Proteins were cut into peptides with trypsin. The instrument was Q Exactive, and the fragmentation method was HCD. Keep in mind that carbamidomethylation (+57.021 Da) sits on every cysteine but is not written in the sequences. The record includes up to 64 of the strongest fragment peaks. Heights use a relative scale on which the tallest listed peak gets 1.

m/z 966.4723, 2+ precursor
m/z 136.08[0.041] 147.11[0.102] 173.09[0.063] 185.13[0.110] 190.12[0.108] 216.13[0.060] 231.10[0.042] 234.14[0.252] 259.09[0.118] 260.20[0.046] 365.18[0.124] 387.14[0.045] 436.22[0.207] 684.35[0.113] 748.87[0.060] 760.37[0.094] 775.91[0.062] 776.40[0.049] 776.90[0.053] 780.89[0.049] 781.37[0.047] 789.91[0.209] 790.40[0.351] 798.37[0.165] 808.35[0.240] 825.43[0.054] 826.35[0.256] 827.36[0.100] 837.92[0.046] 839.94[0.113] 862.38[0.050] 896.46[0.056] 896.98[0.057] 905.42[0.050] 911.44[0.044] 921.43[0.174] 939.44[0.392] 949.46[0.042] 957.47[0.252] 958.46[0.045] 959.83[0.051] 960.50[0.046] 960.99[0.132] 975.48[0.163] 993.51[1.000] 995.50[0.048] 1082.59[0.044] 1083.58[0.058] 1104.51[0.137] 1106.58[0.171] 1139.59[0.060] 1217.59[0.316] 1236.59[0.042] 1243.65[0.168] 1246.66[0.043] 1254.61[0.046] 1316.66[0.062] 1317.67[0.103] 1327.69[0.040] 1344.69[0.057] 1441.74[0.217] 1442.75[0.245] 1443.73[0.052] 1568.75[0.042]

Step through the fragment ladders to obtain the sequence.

Precursor: m/z 966.4723; charge: 2+; neutral mass: 1930.930 Da.

Starting from water plus a proton (19.018), the y series reads from the C-terminus:
y1 147.11: +128.09 = K
y2 234.14: +87.03 = S
y3 365.18: +131.04 = M
y4 436.22: +71.04 = A
y(n) 825.43: +389.21 = a gap of unknown composition
y(n) 896.46: +71.03 = A
y(n) 993.51: +97.05 = P
y(n) 1106.58: +113.07 = L/I
y(n) 1243.65: +137.07 = H
y(n) 1344.69: +101.04 = T
From the final y ion to the full peptide (MH+): 587.25 = a gap of unknown composition

Starting from a proton (1.007), the b series reads from the N-terminus:
b2 259.09: +258.08 = maybe E + E
b(n) 826.35: +567.26 = a gap of unknown composition
b(n) 939.44: +113.09 = L/I
b(n) 1254.61: +315.17 = a gap of unknown composition

Given the precursor mass, the b ion at 259.09 and the y ion at 1344.69 break bonds that are 329.16 apart: a gap of unknown composition
Given the precursor mass, the b ion at 1254.61 and the y ion at 825.43 break bonds that are 147.10 apart: F
Given the precursor mass, the b ion at 1254.61 and the y ion at 436.22 break bonds that are 242.11 apart: possibly E + L/I, or N + Q

That gives <gap 258.08><gap 329.16>THLPAF<gap 242.11>AMSK; these steps do not settle the rest. Read L as L or I.

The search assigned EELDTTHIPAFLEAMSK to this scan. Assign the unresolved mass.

258.08 = EE (calculated 258.085)
329.16 = LDT (calculated 329.159)
242.11 = LE (calculated 242.127)
Its calculated mass is 1930.935 Da, and the precursor gives 1930.930.

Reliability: 99%
Labelled peaks: 147.11 -> y1, 234.14 -> y2, 365.18 -> y3, 436.22 -> y4, 825.43 -> y7, 896.46 -> y8, 993.51 -> y9, 1106.58 -> y10, 1243.65 -> y11, 1344.69 -> y12, 780.89 -> y14^2, 259.09 -> b2, 826.35 -> b7, 939.44 -> b8, 1254.61 -> b11, 684.35 -> b12^2, 748.87 -> b13^2, 216.13 -> y2-H2O, 975.48 -> y9-H2O, 808.35 -> b7-H2O, 921.43 -> b8-H2O, 1236.59 -> b11-H2O, 231.10 -> a2, 798.37 -> a7, 957.47 -> parent-H2O^2